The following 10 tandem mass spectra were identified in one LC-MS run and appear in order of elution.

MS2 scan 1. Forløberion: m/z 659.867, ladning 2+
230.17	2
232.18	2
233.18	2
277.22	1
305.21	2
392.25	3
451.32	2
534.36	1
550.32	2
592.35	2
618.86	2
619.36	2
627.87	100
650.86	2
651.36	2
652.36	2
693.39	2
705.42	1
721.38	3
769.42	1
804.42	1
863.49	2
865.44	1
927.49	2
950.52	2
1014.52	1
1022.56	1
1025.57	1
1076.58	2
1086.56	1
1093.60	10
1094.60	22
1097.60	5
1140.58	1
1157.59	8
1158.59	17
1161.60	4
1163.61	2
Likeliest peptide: [TMTpro]-SGSAC[Carbamidomethyl]TK[TMTpro]
Certainty: probable
Also possible: none close
Labelled peaks: 305.21 -> cleaved tag, 392.25 -> b1, 451.32 -> y1, 534.36 -> y2-H2O, 650.86 -> p-H2O 2+, 651.36 -> p-NH3 2+, 927.49 -> y6

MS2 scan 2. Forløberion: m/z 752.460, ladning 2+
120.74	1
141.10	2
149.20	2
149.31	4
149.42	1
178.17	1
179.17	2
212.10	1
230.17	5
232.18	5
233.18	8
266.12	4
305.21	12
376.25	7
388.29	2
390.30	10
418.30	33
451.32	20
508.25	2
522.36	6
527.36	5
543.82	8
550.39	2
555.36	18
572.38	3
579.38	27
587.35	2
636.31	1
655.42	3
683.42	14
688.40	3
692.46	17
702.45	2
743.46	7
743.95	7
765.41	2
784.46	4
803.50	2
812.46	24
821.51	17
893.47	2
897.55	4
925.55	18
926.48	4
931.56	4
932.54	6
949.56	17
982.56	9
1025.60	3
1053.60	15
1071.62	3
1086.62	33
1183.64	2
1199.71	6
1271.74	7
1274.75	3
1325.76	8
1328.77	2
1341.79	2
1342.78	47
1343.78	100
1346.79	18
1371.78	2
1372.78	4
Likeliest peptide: [TMTpro]-LHQELGAK[TMTpro]
Certainty: secure
Also possible: none close
Labelled peaks: 266.12 -> internal HQ, 305.21 -> cleaved tag, 390.30 -> a1, 418.30 -> b1, 451.32 -> y1, 508.25 -> internal HQEL, 522.36 -> y2, 527.36 -> a2, 543.82 -> y7 2+, 555.36 -> b2, 579.38 -> y3, 655.42 -> a3, 683.42 -> b3, 692.46 -> y4, 743.46 -> p-H2O 2+, 743.95 -> p-NH3 2+, 784.46 -> a4, 803.50 -> y5-H2O, 812.46 -> b4, 821.51 -> y5, 897.55 -> a5, 925.55 -> b5, 931.56 -> y6-H2O, 932.54 -> y6-NH3, 949.56 -> y6, 982.56 -> b6, 1025.60 -> a7, 1053.60 -> b7, 1086.62 -> y7

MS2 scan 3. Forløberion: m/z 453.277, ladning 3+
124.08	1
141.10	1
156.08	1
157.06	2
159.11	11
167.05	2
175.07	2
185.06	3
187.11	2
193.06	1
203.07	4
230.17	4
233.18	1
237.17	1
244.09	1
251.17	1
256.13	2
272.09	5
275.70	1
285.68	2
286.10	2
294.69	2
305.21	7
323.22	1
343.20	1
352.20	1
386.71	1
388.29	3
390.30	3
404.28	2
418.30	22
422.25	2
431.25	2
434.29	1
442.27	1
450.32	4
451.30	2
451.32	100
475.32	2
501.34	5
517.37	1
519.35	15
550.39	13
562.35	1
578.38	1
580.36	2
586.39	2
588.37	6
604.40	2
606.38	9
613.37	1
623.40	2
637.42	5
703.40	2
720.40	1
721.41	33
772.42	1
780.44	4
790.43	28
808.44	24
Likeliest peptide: [TMTpro]-LTSDSVK[TMTpro]
Certainty: secure
Also possible: none close
Labelled peaks: 159.11 -> internal SV-CO, 175.07 -> internal SD-CO, 185.06 -> internal SD-H2O, 187.11 -> internal SV, 203.07 -> internal SD, 275.70 -> y2 2+, 305.21 -> cleaved tag, 390.30 -> a1, 418.30 -> b1, 434.29 -> y1-NH3, 451.32 -> y1, 501.34 -> b2-H2O, 519.35 -> b2, 550.39 -> y2, 578.38 -> a3, 588.37 -> b3-H2O, 606.38 -> b3, 637.42 -> y3, 703.40 -> b4-H2O, 721.41 -> b4, 780.44 -> a5, 790.43 -> b5-H2O, 808.44 -> b5

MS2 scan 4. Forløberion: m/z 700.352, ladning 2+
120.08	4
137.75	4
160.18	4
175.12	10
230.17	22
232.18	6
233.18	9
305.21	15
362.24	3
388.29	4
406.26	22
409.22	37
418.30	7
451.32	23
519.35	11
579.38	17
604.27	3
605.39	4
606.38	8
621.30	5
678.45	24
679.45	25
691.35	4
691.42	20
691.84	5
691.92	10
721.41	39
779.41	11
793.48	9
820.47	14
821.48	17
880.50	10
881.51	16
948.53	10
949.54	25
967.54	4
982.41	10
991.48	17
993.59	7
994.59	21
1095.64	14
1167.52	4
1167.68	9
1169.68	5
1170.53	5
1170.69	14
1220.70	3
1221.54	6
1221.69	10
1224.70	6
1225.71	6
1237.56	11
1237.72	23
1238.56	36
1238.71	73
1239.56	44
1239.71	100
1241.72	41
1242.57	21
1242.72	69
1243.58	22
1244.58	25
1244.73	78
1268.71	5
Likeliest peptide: [TMTpro]-LNC[Carbamidomethyl]SPDSFR
Certainty: probable
Also possible: none close
Labelled peaks: 120.08 -> imm. F, 175.12 -> y1, 305.21 -> cleaved tag, 409.22 -> y3, 418.30 -> b1, 604.27 -> y5-NH3, 621.30 -> y5, 691.35 -> p-H2O 2+, 691.84 -> p-NH3 2+, 779.41 -> b4, 982.41 -> y8, 991.48 -> b6

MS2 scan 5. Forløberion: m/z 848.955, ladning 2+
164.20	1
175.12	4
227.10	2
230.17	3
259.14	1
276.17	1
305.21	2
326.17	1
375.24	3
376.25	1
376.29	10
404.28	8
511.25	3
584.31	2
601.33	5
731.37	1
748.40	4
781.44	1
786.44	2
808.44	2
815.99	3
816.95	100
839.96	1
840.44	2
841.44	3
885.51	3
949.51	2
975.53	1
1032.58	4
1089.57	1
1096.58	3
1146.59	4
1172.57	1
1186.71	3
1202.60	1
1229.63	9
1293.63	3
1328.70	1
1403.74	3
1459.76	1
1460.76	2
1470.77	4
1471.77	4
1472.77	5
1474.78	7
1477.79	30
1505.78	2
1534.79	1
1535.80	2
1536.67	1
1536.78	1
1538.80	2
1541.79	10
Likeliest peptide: [TMTpro]-VM[Oxidation]GNQVFPEVTR
Certainty: secure
Also possible: none close
Labelled peaks: 175.12 -> y1, 259.14 -> y2-NH3, 276.17 -> y2, 305.21 -> cleaved tag, 326.17 -> internal PEV, 375.24 -> y3, 376.29 -> a1, 404.28 -> b1, 584.31 -> y5-NH3, 601.33 -> y5, 731.37 -> y6-NH3, 748.40 -> y6, 786.44 -> b5-CH4SO, 816.95 -> p-CH4SO 2+, 839.96 -> p-H2O 2+, 840.44 -> p-NH3 2+, 885.51 -> b6-CH4SO, 949.51 -> b6, 975.53 -> y8, 1032.58 -> b7-CH4SO, 1089.57 -> y9, 1096.58 -> b7, 1146.59 -> y10, 1229.63 -> y11-CH4SO, 1293.63 -> y11, 1403.74 -> b10-H2O

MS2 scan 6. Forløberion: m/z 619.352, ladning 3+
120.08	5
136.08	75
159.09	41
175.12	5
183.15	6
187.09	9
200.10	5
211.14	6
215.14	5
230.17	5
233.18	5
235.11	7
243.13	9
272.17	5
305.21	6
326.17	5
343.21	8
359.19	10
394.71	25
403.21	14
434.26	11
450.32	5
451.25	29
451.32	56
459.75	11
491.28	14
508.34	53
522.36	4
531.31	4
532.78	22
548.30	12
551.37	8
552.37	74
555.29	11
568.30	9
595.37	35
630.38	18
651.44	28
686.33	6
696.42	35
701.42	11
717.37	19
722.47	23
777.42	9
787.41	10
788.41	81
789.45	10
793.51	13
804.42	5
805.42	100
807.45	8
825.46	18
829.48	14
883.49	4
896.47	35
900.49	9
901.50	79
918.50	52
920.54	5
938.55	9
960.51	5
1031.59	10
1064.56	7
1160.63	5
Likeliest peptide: [TMTpro]-NEAWILETSGK[TMTpro]
Certainty: probable
Also possible: none close
Labelled peaks: 159.09 -> imm. W, 305.21 -> cleaved tag, 451.32 -> y1, 508.34 -> y2, 548.30 -> b2, 595.37 -> y3, 696.42 -> y4, 777.42 -> a4, 787.41 -> b4-H2O, 805.42 -> b4, 807.45 -> y5-H2O, 825.46 -> y5, 900.49 -> b5-H2O, 918.50 -> b5, 920.54 -> y6-H2O, 938.55 -> y6, 1031.59 -> b6, 1160.63 -> b7

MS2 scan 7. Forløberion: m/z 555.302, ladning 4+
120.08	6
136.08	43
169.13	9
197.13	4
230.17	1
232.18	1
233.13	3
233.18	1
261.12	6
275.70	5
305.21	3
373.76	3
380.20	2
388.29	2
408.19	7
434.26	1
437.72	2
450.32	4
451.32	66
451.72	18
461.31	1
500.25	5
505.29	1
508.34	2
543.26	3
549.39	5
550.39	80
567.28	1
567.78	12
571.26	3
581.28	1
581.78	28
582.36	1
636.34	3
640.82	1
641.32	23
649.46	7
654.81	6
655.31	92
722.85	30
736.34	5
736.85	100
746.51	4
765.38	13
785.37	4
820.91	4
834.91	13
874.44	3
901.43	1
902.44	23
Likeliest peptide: [TMTpro]-EAMEHPYFYPVVK[TMTpro]
Certainty: secure
Also possible: none close
Labelled peaks: 120.08 -> imm. F, 136.08 -> imm. Y, 169.13 -> internal PV-CO, 197.13 -> internal PV, 233.13 -> internal PY-CO, 261.12 -> internal PY, 275.70 -> y2 2+, 305.21 -> cleaved tag, 373.76 -> y4 2+, 408.19 -> internal PYF, 434.26 -> b1, 451.32 -> y1, 451.72 -> b5 2+, 500.25 -> b6 2+, 505.29 -> b2, 550.39 -> y2, 571.26 -> internal PYFY, 581.78 -> b7 2+, 636.34 -> b3, 649.46 -> y3, 655.31 -> b8 2+, 736.85 -> b9 2+, 746.51 -> y4, 765.38 -> b4, 785.37 -> b10 2+, 834.91 -> b11 2+, 874.44 -> a5, 902.44 -> b5

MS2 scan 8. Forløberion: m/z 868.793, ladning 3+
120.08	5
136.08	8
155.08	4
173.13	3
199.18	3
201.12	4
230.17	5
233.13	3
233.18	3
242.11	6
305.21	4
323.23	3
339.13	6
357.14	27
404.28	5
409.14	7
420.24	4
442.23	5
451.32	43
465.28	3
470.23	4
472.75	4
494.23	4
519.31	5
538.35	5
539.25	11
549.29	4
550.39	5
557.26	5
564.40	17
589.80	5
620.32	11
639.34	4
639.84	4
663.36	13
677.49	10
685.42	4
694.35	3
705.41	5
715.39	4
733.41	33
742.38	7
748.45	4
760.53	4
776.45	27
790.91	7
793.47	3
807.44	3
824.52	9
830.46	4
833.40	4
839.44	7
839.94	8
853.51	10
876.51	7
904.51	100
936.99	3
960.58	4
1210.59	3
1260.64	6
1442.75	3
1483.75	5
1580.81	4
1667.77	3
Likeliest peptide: [TMTpro]-DEALPPPPPPEFC[Carbamidomethyl]PAFSK[TMTpro]
Certainty: secure
Also possible: none close
Labelled peaks: 120.08 -> imm. F, 305.21 -> cleaved tag, 420.24 -> b1, 451.32 -> y1, 538.35 -> y2, 549.29 -> b2, 620.32 -> b3, 685.42 -> y3, 705.41 -> a4, 715.39 -> b4-H2O, 733.41 -> b4, 742.38 -> y10 2+, 790.91 -> y11 2+, 830.46 -> b5, 839.44 -> y12 2+, 839.94 -> y12 2+ isotope, 853.51 -> y5, 1483.75 -> y10, 1580.81 -> y11

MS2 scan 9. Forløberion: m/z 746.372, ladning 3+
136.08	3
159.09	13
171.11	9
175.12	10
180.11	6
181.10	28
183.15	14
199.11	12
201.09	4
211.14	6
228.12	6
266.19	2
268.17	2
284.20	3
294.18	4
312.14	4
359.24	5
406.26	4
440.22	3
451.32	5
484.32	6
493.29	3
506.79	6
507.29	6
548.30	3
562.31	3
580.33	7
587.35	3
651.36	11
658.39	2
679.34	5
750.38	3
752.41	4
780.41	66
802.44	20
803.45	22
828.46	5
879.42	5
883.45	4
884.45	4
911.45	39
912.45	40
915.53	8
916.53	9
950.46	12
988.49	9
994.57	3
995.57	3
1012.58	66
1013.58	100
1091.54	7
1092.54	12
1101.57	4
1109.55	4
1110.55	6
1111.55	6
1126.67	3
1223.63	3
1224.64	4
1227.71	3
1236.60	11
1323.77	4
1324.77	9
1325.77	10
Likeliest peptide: [TMTpro]-DAGMAEAWLC[Carbamidomethyl]SQEPLVR
Certainty: probable
Also possible: none close
Labelled peaks: 159.09 -> imm. W, 175.12 -> y1, 484.32 -> y4, 548.30 -> b3, 679.34 -> b4, 750.38 -> b5, 828.46 -> y7, 879.42 -> b6, 950.46 -> b7, 988.49 -> y8, 1101.57 -> y9

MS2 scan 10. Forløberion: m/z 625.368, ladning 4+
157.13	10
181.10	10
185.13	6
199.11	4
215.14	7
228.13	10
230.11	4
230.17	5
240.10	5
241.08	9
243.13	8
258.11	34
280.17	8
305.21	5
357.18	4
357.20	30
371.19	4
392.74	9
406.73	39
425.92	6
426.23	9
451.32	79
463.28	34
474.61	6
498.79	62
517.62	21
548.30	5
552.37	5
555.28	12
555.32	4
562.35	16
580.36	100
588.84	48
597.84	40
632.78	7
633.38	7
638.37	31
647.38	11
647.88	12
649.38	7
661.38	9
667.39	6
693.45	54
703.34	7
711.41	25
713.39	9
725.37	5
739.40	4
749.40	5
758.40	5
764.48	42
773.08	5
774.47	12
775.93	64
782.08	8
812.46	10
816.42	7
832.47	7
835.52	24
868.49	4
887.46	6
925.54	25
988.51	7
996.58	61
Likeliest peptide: [TMTpro]-GHVDVLAPTVQELAALEK[TMTpro]
Certainty: secure
Also possible: none close
Labelled peaks: 157.13 -> internal LA-CO, 181.10 -> internal PT-H2O, 185.13 -> internal LA, 199.11 -> internal PT, 215.14 -> internal EL-CO, 228.13 -> internal VQ, 230.11 -> internal QE-CO, 240.10 -> internal QE-H2O, 243.13 -> internal EL, 258.11 -> internal QE, 305.21 -> cleaved tag, 357.18 -> internal VQE, 357.20 -> b4 2+, 371.19 -> internal QEL, 406.73 -> b5 2+, 426.23 -> internal PTVQ, 451.32 -> y1, 463.28 -> b6 2+, 498.79 -> b7 2+, 555.28 -> internal PTVQE, 562.35 -> y2-H2O, 580.36 -> y2, 588.84 -> b9-H2O 2+, 597.84 -> b9 2+, 638.37 -> b10-H2O 2+, 647.38 -> b10 2+, 647.88 -> b10 2+ isotope, 693.45 -> y3, 711.41 -> b11 2+, 713.39 -> b4, 764.48 -> y4, 775.93 -> b12 2+, 812.46 -> b5, 832.47 -> b13 2+, 835.52 -> y5, 925.54 -> b6, 996.58 -> b7

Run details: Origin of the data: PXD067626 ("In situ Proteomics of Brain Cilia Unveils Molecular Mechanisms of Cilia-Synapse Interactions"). Organism(s): Mus musculus. Sample details: extract: streptavidin-enriched biotinylated proteins; fraction: fraction 6. Digest: trypsin. MS2 fragmentation method: HCD.